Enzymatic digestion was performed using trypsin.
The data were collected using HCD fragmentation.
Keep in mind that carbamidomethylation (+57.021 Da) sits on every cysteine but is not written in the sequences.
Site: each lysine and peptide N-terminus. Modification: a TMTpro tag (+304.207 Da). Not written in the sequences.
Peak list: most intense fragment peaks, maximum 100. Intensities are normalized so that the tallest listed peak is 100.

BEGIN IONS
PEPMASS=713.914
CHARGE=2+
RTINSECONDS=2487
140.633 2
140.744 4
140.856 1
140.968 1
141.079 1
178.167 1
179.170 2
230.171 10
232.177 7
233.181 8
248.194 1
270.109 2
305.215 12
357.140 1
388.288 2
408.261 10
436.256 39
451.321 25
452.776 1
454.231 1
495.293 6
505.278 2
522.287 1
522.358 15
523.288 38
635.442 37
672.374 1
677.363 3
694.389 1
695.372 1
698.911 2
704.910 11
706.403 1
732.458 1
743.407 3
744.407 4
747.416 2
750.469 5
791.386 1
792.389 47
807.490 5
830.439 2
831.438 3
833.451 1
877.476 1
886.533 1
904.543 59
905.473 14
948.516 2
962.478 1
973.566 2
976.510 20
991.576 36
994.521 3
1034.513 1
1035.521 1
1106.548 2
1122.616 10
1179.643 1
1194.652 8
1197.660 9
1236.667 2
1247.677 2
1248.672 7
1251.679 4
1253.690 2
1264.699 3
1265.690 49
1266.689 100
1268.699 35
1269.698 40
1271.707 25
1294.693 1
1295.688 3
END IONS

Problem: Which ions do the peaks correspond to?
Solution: y1 451.321, y2 522.358, y3 635.442, y4 750.469, y5 807.490, y6 904.543, y6²⁺ 452.776, y7 991.576, b1 436.256, b2 523.288, b4 677.363, b5 792.389, b6 905.473, b7 976.510, y4-H2O 732.458, y6-H2O 886.533, y7-H2O 973.566, b2-H2O 505.278, a1 408.261, a2 495.293, a6 877.476, a7 948.516, precursor-H2O²⁺ 704.910, internal-PGD 270.109, internal-SPGD 357.140, internal-PGDLA 454.231, tag ion 305.215

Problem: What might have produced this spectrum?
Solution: MSPGDLAK
Confidence: near certain, 99%

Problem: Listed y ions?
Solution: y1, y2, y3, y4, y5, y6 and y7.

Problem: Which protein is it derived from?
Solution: E3 ubiquitin-protein ligase LRSAM1 (Lrsam1, Q80ZI6), residues 603 to 610.

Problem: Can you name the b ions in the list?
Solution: b1, b2, b4, b5, b6 and b7.